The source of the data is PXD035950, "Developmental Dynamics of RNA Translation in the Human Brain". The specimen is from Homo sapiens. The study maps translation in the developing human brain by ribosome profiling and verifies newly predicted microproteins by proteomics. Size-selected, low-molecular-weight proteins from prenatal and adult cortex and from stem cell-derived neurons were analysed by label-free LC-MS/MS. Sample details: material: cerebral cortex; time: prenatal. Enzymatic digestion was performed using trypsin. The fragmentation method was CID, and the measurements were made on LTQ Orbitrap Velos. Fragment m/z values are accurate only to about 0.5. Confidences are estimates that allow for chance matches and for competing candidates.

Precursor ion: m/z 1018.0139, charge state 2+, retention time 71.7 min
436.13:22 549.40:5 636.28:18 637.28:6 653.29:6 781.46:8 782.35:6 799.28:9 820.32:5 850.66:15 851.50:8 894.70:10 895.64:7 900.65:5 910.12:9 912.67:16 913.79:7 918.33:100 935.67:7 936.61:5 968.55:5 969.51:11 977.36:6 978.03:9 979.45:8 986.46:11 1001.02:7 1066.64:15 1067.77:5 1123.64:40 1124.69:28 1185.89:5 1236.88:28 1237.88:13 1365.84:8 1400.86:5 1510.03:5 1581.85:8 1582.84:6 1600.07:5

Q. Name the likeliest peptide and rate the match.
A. VTPVEGSEIGSETLSISSSR
Posterior probability: 0.99

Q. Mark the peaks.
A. y4 436.13, y5 549.40, y6 636.28, y8 850.66, y9 979.45, y10 1066.64, y11 1123.64, y12 1236.88, y13 1365.84, y15 1510.03, y18 2+ 918.33, y19 2+ 968.55, b8 799.28, b9 912.67, b10 969.51, b16 1600.07, b8-H2O 781.46, b9-H2O 894.70, b16-H2O 1581.85, y6 isotope 637.28, y8 isotope 851.50, b9-H2O isotope 895.64, b9 isotope 913.79, y10 isotope 1067.77, y11 isotope 1124.69, y12 isotope 1237.88, b16-H2O isotope 1582.84

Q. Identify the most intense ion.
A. The identity of the m/z 918.33 peak is y18 2+: the last 18 residues (PVEGSEIGSETLSISSSR), charge 2+.

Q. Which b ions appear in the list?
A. b8, b9, b10 and b16.